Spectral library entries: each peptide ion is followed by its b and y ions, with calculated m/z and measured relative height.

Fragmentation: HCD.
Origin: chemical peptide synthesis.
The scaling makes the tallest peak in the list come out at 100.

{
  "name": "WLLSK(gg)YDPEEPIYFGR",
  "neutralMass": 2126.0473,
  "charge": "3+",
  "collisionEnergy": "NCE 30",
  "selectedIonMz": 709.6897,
  "msms": [[175.119, 5, "y1"], [232.140, 8, "y2"], [300.171, 32, "b2"], [328.182, 1, "y5^2"], [376.708, 33, "y6^2"], [379.209, 14, "y3"], [413.255, 5, "b3"], [500.287, 2, "b4"], [510.761, 1, "b7^2"], [542.272, 36, "y4"], [554.277, 21, "y9^2"], [559.287, 1, "b8^2"], [623.809, 1, "b9^2"], [655.356, 13, "y5"], [742.425, 3, "b5"], [752.409, 100, "y6"], [814.391, 5, "y12^2"], [857.907, 8, "y13^2"], [881.452, 21, "y7"], [905.488, 5, "b6"], [914.449, 10, "y14^2"], [948.464, 2, "b14^2"], [970.991, 3, "y15^2"], [1010.494, 7, "y8"], [1020.515, 14, "b7"], [1107.547, 37, "y9"], [1222.574, 10, "y10"], [1246.610, 3, "b9"], [1375.653, 5, "b10"], [1385.637, 8, "y11"]]
}

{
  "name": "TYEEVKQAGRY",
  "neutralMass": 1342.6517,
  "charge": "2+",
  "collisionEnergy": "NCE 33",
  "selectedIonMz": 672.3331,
  "msms": [[182.081, 9, "y1"], [265.118, 59, "b2"], [361.701, 6, "y6^2"], [394.161, 31, "b3"], [395.204, 15, "y3"], [411.235, 6, "y7^2"], [466.241, 31, "y4"], [475.756, 6, "y8^2"], [523.203, 33, "b4"], [540.278, 39, "y9^2"], [581.796, 50, "b10^2"], [594.299, 69, "y5"], [621.809, 28, "y10^2"], [722.394, 100, "y6"], [821.463, 59, "y7"], [878.425, 6, "b7"], [949.463, 2, "b8"], [950.505, 57, "y8"], [1079.548, 74, "y9"]]
}

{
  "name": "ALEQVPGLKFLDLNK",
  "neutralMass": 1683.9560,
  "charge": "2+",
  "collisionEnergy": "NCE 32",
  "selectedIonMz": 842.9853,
  "msms": [[147.113, 5, "y1"], [185.128, 19, "b2"], [261.156, 9, "y2"], [314.171, 14, "b3"], [374.240, 7, "y3"], [442.230, 29, "b4"], [489.267, 5, "y4"], [541.298, 13, "b5"], [572.840, 14, "y10^2"], [602.351, 4, "y5"], [622.374, 3, "y11^2"], [686.403, 2, "y12^2"], [749.419, 10, "y6"], [750.925, 6, "y13^2"], [807.467, 2, "y14^2"], [808.456, 1, "b8"], [877.514, 5, "y7"], [990.598, 2, "y8"], [1047.620, 5, "y9"], [1144.672, 100, "y10"], [1243.741, 10, "y11"], [1311.731, 4, "b12"], [1371.799, 2, "y12"], [1500.842, 2, "y13"]]
}

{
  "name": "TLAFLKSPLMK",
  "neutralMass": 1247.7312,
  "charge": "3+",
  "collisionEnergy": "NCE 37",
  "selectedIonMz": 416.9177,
  "msms": [[147.113, 77, "y1"], [215.139, 49, "b2"], [244.649, 7, "y4^2"], [278.153, 88, "y2"], [286.176, 18, "b3"], [352.212, 6, "y6^2"], [391.237, 19, "y3"], [408.754, 8, "y7^2"], [433.245, 3, "b4"], [482.288, 9, "y8^2"], [488.290, 100, "y4"], [517.807, 7, "y9^2"], [575.322, 85, "y5"], [703.417, 56, "y6"], [761.456, 3, "b7"], [816.501, 35, "y7"], [963.570, 9, "y8"]]
}

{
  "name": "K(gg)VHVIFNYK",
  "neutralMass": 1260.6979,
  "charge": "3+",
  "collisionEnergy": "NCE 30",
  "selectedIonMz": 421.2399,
  "msms": [[147.113, 28, "y1"], [240.140, 4, "b3^2"], [286.147, 2, "y4^2"], [310.176, 33, "y2"], [342.214, 2, "b2"], [342.689, 5, "y5^2"], [392.224, 3, "y6^2"], [419.750, 2, "b6^2"], [424.219, 31, "y3"], [460.753, 84, "y7^2"], [479.272, 12, "b3"], [510.287, 21, "y8^2"], [571.287, 100, "y4"], [578.341, 4, "b4"], [684.372, 80, "y5"], [691.425, 1, "b5"], [783.440, 38, "y6"], [838.493, 5, "b6"], [920.499, 21, "y7"], [952.536, 1, "b7"], [1019.567, 5, "y8"]]
}

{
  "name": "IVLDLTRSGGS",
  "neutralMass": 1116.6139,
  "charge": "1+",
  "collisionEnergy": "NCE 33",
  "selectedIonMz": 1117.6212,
  "msms": [[213.160, 18, "b2"], [307.125, 2, "y4"], [326.244, 3, "b3"], [441.271, 26, "b4"], [463.226, 6, "y5"], [554.355, 6, "b5"], [564.274, 7, "y6"], [655.403, 3, "b6"], [677.358, 100, "y7"], [792.385, 7, "y8"], [811.504, 16, "b7"], [898.536, 4, "b8"], [905.469, 3, "y9"], [955.557, 2, "b9"], [1012.579, 8, "b10"]]
}

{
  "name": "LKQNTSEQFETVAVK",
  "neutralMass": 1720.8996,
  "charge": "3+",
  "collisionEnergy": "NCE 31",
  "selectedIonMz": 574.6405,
  "msms": [[147.113, 32, "y1"], [159.113, 3, "y3^2"], [242.186, 16, "b2"], [246.181, 20, "y2"], [317.218, 44, "y3"], [370.245, 13, "b3"], [397.226, 10, "y7^2"], [401.209, 21, "b7^2"], [416.287, 14, "y4"], [465.238, 11, "b8^2"], [484.288, 7, "b4"], [517.334, 63, "y5"], [538.772, 3, "b9^2"], [585.336, 9, "b5"], [646.377, 84, "y6"], [672.367, 12, "b6"], [793.445, 100, "y7"], [801.410, 23, "b7"], [804.915, 6, "y14^2"], [921.504, 25, "y8"], [929.469, 25, "b8"], [1050.547, 11, "y9"]]
}

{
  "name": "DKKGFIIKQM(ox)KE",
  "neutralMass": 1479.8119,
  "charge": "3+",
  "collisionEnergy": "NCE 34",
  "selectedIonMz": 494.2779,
  "msms": [[148.060, 67, "y1"], [244.129, 33, "b2"], [276.155, 24, "y2"], [340.176, 24, "y5^2"], [345.203, 19, "b6^2"], [372.224, 12, "b3"], [396.718, 19, "y6^2"], [401.745, 7, "b7^2"], [423.191, 17, "y3"], [453.260, 12, "y7^2"], [465.792, 7, "b8^2"], [526.794, 5, "y8^2"], [529.821, 5, "b9^2"], [551.249, 19, "y4"], [555.305, 48, "y9^2"], [576.314, 14, "b5"], [603.339, 7, "b10^2"], [619.352, 100, "y10^2"], [667.387, 10, "b11^2"], [679.344, 50, "y5"], [689.398, 36, "b6"], [792.428, 21, "y6"], [802.482, 14, "b7"], [905.512, 5, "y7"]]
}

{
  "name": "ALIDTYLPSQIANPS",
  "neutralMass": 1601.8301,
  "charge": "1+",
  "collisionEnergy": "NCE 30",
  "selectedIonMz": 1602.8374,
  "msms": [[185.128, 7, "b2"], [203.103, 12, "y2"], [298.213, 7, "b3"], [317.146, 7, "y3"], [413.239, 13, "b4"], [501.267, 1, "y5"], [514.287, 24, "b5"], [629.325, 4, "y6"], [677.350, 100, "b6"], [790.435, 46, "b7"], [813.410, 63, "y8"], [887.487, 5, "b8"], [926.494, 14, "y9"], [974.519, 3, "b9"], [1102.578, 12, "b10"], [1215.662, 9, "b11"], [1286.699, 5, "b12"]]
}

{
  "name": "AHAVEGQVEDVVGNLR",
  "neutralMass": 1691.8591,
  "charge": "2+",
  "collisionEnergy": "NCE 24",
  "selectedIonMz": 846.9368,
  "msms": [[175.119, 7, "y1"], [209.103, 100, "b2"], [280.140, 90, "b3"], [288.203, 6, "y2"], [379.209, 59, "b4"], [402.246, 4, "y3"], [459.267, 34, "y4"], [508.251, 58, "b5"], [558.336, 18, "y5"], [565.273, 12, "b6"], [657.404, 20, "y6"], [657.836, 1, "y12^2"], [693.331, 25, "b7"], [742.889, 7, "y14^2"], [772.431, 18, "y7"], [792.400, 29, "b8"], [811.418, 29, "y15^2"], [901.474, 37, "y8"], [921.442, 12, "b9"], [1000.542, 28, "y9"], [1036.469, 11, "b10"], [1128.601, 12, "y10"], [1135.538, 11, "b11"], [1185.622, 60, "y11"], [1234.606, 17, "b12"], [1291.628, 2, "b13"], [1314.665, 63, "y12"], [1405.671, 2, "b14"], [1413.733, 42, "y13"], [1484.770, 64, "y14"], [1518.755, 4, "b15"]]
}

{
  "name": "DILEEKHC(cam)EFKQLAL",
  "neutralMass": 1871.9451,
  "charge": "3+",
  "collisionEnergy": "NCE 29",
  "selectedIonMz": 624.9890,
  "msms": [[132.102, 24, "y1"], [203.139, 17, "y2"], [229.118, 60, "b2"], [316.223, 2, "y3"], [342.202, 10, "b3"], [444.282, 3, "y4"], [471.245, 3, "b4"], [513.240, 2, "b8^2"], [572.377, 3, "y5"], [573.292, 8, "y9^2"], [577.761, 4, "b9^2"], [637.340, 11, "y10^2"], [701.861, 23, "y11^2"], [715.343, 7, "b11^2"], [719.445, 6, "y6"], [766.382, 48, "y12^2"], [779.372, 12, "b12^2"], [822.924, 100, "y13^2"], [835.914, 12, "b13^2"], [871.433, 17, "b14^2"], [1008.518, 5, "y8"], [1145.577, 4, "y9"]]
}

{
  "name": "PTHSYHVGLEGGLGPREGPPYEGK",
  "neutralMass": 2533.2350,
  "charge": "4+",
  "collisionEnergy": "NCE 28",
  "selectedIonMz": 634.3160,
  "msms": [[147.113, 16, "y1"], [199.108, 16, "b2"], [204.134, 28, "y2"], [333.177, 8, "y3"], [362.164, 36, "b6^2"], [411.698, 24, "b7^2"], [440.209, 16, "b8^2"], [496.240, 4, "y4"], [496.751, 8, "b9^2"], [561.272, 20, "b10^2"], [586.262, 4, "b5"], [593.796, 12, "y11^2"], [604.648, 8, "y18^3"], [615.639, 16, "b18^3"], [618.294, 4, "b12^2"], [647.990, 8, "b19^3"], [650.338, 8, "y12^2"], [678.849, 4, "y13^2"], [707.360, 40, "y14^2"], [723.321, 28, "b6"], [733.699, 16, "y21^3"], [734.696, 4, "b21^3"], [747.367, 8, "y7"], [751.873, 8, "b15^2"], [771.881, 32, "y15^2"], [777.710, 8, "b22^3"], [779.385, 40, "y22^3"], [813.068, 16, "y23^3"], [828.423, 16, "y16^2"], [829.924, 8, "b16^2"], [856.934, 100, "y17^2"], [906.468, 20, "y18^2"], [922.956, 12, "b18^2"]]
}

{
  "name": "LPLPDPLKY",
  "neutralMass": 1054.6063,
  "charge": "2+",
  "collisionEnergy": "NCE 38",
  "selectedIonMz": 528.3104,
  "msms": [[182.081, 10, "y1"], [211.144, 100, "b2"], [310.176, 41, "y2"], [324.228, 11, "b3"], [366.700, 15, "y6^2"], [421.281, 2, "b4"], [471.768, 2, "y8^2"], [520.313, 60, "y4"], [536.308, 14, "b5"], [633.361, 5, "b6"], [635.340, 5, "y5"], [732.393, 41, "y6"], [746.445, 2, "b7"], [845.477, 10, "y7"], [942.529, 6, "y8"]]
}